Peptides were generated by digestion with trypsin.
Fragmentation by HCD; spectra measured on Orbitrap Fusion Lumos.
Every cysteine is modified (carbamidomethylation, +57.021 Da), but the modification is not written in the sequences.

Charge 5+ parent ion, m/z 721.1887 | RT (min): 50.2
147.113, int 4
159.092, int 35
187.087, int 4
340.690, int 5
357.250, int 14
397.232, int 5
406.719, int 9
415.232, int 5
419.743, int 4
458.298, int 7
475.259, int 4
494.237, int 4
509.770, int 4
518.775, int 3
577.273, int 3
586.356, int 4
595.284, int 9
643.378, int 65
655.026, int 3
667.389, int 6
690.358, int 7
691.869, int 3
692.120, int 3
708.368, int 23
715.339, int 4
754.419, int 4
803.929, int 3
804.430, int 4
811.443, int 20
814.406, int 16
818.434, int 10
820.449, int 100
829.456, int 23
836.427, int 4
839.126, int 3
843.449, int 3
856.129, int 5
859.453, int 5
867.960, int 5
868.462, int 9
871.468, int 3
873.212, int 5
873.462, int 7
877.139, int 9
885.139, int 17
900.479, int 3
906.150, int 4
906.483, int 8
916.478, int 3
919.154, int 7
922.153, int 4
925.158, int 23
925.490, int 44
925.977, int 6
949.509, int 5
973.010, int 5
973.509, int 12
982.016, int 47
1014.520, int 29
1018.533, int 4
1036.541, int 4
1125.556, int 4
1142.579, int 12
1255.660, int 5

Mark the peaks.
ion	m/z
y1	147.113
W immonium	159.092
y3	357.250
y7-NH3++	406.719
y7++	415.232
y4	458.298
b8++	475.259
b4	494.237
b9-H2O++	509.770
b9++	518.775
b5-H2O	577.273
y5	586.356
b5	595.284
y6	643.378
internal-PRVLSN	667.389
b6-H2O	690.358
b6	708.368
b7-NH3	804.430
y7-H2O	811.443
y22+++	818.434
y15++	820.449
y7	829.456
b22+++	839.126
y23+++	856.129
b15-NH3++	859.453
b15++	867.960
y8-H2O	868.462
b23+++	877.139
y24+++	885.139
b24+++	906.150
b24+++ isotope	906.483
b25+++	925.158
b25+++ isotope	925.490
b8	949.509
b17-H2O++	973.010
y9	973.509
b17++	982.016
b9-H2O	1018.533
b9	1036.541

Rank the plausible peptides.
- IDQHTLLQSIVNRTDLDPRVLSNSGWGQTPIK (confident, 99%)

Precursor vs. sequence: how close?
Calculated m/z: 721.1875; error: +1.6 ppm.

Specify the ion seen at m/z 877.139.
m/z 877.139 represents b23+++, namely the first 23 residues (IDQHTLLQSIVNRTDLDPRVLSN), charge 3+.